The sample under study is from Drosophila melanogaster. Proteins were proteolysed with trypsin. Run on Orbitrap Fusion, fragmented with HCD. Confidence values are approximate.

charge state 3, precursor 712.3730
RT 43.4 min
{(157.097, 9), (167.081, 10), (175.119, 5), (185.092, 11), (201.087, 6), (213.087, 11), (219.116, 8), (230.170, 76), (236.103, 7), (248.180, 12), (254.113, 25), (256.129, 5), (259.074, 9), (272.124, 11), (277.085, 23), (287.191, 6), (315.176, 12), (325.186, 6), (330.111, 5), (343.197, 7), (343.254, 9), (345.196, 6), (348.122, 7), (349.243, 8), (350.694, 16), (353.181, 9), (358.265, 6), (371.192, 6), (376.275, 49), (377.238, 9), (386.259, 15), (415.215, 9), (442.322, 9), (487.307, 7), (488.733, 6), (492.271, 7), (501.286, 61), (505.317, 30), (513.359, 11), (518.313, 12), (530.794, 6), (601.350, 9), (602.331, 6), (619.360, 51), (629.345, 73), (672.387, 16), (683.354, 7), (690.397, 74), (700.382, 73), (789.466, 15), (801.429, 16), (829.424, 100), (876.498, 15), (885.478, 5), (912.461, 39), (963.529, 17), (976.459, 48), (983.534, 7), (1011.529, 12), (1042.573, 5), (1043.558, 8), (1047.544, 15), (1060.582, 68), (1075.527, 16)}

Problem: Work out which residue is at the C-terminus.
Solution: K, lysine.

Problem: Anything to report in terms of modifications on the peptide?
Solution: Yes. Modification entry: a TMT 6/10/11-plex tag on the N-terminus, oxidation on M7 and a TMT 6/10/11-plex tag on K16.

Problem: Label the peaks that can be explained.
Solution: 829.42 -> b6; 230.17 -> whole tag; 690.40 -> y4; 700.38 -> b5; 629.35 -> b4; 1060.58 -> y8; 501.29 -> b3; 619.36 -> y3; 376.28 -> y1; 976.46 -> b7; 912.46 -> b7-CH4SO; 505.32 -> y2; 254.11 -> internal-PSS-H2O; 277.09 -> internal-EM[+15.9949]; 963.53 -> y7; 672.39 -> y4-H2O; 801.43 -> a6; 1075.53 -> b8; 386.26 -> b2; 876.50 -> y6; 789.47 -> y5; 1011.53 -> b8-CH4SO; 272.12 -> internal-PSS; 185.09 -> internal-PS; 167.08 -> internal-PS-H2O; 157.10 -> internal-PS-CO; 601.35 -> y3-H2O; 259.07 -> internal-EM[+15.9949]-H2O; 1043.56 -> y8-NH3; 348.12 -> internal-AEM[+15.9949]; 683.35 -> b5-NH3; 487.31 -> y2-H2O; 201.09 -> internal-AE; 602.33 -> y3-NH3; 530.79 -> y8++; 358.27 -> a2; 371.19 -> internal-VPSS; 287.19 -> b1; 330.11 -> internal-AEM[+15.9949]-H2O; 1042.57 -> y8-H2O

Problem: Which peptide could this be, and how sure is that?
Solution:
#1 [+229.1629]-GVDQAEM[+15.9949]VPSSVANEK[+229.1629]	very high, 99%

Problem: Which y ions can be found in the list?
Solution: y1, y2, y3, y4, y5, y6, y7 and y8.